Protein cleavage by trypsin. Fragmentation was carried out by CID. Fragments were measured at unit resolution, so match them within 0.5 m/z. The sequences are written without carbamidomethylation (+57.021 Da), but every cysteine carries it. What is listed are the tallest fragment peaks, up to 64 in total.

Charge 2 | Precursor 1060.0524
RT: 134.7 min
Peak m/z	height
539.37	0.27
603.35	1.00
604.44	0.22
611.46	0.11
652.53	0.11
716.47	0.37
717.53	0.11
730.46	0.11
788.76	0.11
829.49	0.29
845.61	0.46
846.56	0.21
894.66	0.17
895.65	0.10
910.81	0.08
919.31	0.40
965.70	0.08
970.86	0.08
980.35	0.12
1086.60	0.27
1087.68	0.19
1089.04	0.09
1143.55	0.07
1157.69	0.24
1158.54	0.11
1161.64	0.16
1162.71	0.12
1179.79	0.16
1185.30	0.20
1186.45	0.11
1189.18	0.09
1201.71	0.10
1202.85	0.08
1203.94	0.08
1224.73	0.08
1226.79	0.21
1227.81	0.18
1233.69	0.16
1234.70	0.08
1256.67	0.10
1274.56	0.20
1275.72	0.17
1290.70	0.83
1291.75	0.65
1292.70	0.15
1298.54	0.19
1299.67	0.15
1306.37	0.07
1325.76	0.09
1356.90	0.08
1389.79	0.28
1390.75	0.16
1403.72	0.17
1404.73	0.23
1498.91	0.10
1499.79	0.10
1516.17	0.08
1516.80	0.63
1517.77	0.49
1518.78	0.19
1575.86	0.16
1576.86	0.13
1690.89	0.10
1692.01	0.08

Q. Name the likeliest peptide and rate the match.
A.
1. FAPIDWVGM(+15.99)GAIELPVM(+15.99)LK, 0.95

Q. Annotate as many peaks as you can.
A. 603.35 (y5); 1290.70 (y12); 1291.75 (y12 M+1); 1516.80 (b14); 1517.77 (b14 M+1); 845.61 (y7); 716.47 (y6); 829.49 (b7); 1389.79 (y13); 1086.60 (y10); 604.44 (y5 M+1); 846.56 (y7 M+1); 1274.56 (b12); 1087.68 (y10 M+1); 1403.72 (b13); 1275.72 (b12 M+1); 1390.75 (y13 M+1); 1575.86 (y14); 1233.69 (y11); 1161.64 (b11); 1576.86 (y14 M+1); 1162.71 (b11 M+1); 717.53 (y6 M+1); 730.46 (b6); 1690.89 (y15); 1256.67 (b12-H2O); 1692.01 (y15 M+1); 1234.70 (y11 M+1); 1143.55 (b11-H2O)

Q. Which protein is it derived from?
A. GTP cyclohydrolase FolE2 (folE2, Q6MKE9, Bdellovibrio bacteriovorus), residues 18 to 36.

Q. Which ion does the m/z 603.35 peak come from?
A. m/z 603.35, ion y5, the last 5 residues (PVMLK), charge 1+.

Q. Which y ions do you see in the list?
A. y5, y6, y7, y10, y11, y12, y13, y14 and y15.